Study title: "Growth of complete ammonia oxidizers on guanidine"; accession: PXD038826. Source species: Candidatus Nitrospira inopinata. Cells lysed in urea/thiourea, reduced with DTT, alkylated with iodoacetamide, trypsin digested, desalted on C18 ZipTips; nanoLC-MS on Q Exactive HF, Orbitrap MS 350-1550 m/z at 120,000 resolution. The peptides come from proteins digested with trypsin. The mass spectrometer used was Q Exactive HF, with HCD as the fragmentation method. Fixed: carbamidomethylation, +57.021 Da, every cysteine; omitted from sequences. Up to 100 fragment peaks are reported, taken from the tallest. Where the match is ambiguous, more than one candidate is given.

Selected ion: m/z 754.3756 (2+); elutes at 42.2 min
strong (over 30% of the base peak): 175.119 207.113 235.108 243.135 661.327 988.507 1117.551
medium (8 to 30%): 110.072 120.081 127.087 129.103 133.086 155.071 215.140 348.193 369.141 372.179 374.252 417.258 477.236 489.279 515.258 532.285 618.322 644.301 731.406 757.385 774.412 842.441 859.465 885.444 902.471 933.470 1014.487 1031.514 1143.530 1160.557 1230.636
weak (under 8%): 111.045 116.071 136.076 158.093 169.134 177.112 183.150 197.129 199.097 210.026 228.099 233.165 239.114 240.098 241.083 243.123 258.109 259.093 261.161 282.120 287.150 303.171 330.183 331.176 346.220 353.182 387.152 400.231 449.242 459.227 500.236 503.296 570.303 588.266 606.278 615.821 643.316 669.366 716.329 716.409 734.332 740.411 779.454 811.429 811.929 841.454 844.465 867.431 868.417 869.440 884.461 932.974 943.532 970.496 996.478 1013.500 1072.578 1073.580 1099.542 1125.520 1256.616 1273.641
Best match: SFLEEQIEDAK[Carbamyl]R (confidence 0.90)
PTMs: carbamylation on K11
Chemical formula: C64H102N18O24
Error: +3.5 ppm
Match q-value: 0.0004
Protein match: Isocitrate dehydrogenase [NADP] (idh, A0A0S4KL79)
Protein positions: 235-246
Protein's organism: Candidatus Nitrospira
Measured neutral mass: 1506.737 Da
Peak assignments: 120.08 [imm F] | 158.09 [y1-NH3] | 175.12 [y1] | 207.11 [a2] | 215.14 [int LE-CO] | 233.17 [int FL-CO] | 235.11 [b2] | 240.10 [int EQ-H2O] | 241.08 [int EE-H2O] | 243.14 [int LE] | 258.11 [int EQ] | 259.09 [int EE] | 261.16 [int FL] | 330.18 [b3-H2O] | 346.22 [y2] | 348.19 [b3] | 369.14 [int EEQ-H2O] | 372.18 [int LEE] | 387.15 [int EEQ] | 400.23 [y3-NH3] | 417.26 [y3] | 449.24 [a4] | 459.23 [b4-H2O] | 477.24 [b4] | 500.24 [int LEEQ] | 515.26 [y4-NH3] | 532.29 [y4] | 588.27 [b5-H2O] | 606.28 [b5] | 643.32 [y5-H2O] | 644.30 [y5-NH3] | 661.33 [y5] | 716.33 [b6-H2O] | 734.33 [b6] | 757.39 [y6-NH3] | 774.41 [y6] | 884.46 [y7-H2O] | 885.44 [y7-NH3] | 902.47 [y7] | 1013.50 [y8-H2O] | 1014.49 [y8-NH3] | 1031.51 [y8] | 1143.53 [y9-NH3] | 1160.56 [y9] | 1256.62 [y10-NH3] | 1273.64 [y10]